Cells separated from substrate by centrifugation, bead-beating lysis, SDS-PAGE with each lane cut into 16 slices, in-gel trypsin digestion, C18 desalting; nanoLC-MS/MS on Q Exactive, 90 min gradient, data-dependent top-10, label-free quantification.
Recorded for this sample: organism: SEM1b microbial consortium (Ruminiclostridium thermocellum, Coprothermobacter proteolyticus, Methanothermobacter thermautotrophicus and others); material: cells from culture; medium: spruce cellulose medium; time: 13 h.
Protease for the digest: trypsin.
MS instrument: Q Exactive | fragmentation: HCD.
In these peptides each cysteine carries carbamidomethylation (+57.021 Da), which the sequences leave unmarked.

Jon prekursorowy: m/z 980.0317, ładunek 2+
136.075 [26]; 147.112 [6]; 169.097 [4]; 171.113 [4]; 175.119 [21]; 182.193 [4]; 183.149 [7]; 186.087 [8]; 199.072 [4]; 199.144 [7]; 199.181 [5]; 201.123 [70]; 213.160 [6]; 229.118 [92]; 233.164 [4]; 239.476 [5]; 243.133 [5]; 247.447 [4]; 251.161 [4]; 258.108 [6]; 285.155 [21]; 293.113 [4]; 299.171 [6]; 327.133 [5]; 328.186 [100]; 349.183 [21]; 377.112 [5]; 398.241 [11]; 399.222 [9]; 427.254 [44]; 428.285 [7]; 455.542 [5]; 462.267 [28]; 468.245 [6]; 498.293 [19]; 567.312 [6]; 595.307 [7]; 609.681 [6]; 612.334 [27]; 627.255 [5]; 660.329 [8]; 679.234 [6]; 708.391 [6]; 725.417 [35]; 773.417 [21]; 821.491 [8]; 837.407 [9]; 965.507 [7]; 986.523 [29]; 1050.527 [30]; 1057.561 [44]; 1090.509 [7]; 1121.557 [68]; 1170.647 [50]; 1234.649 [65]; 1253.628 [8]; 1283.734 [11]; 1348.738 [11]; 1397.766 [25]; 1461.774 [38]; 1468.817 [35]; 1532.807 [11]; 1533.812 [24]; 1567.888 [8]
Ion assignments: 175.119 (y1), 349.183 (y3), 462.267 (y4), 837.407 (y7), 1050.527 (y9), 1121.557 (y10), 1234.649 (y11), 1461.774 (y13), 1532.807 (y14), 229.118 (b2), 328.186 (b3), 427.254 (b4), 498.293 (b5), 612.334 (b6), 725.417 (b7), 660.329 (y6-CH4SO), 773.417 (y7-CH4SO), 986.523 (y9-CH4SO), 1057.561 (y10-CH4SO), 1170.647 (y11-CH4SO), 1283.734 (y12-CH4SO), 1397.766 (y13-CH4SO), 1468.817 (y14-CH4SO), 595.307 (b6-NH3), 708.391 (b7-NH3), 201.123 (a2), 171.113 (internal-VA), 186.087 (internal-AN), 199.144 (internal-VV), 213.160 (internal-IV), 285.155 (internal-VAN), 299.171 (internal-ANI), 398.241 (internal-VANI)
What it could be:
1. DIVVANIIANVIM[Oxidation]DISSR (99%)
PTMs: oxidation on M13
Elemental formula: C84H147N23O28S
Calculated mass: 1958.0507 Da
Explained intensity: 82%
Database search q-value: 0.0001
Protein: Ribosomal protein L11 methyltransferase (prmA, A3DF23)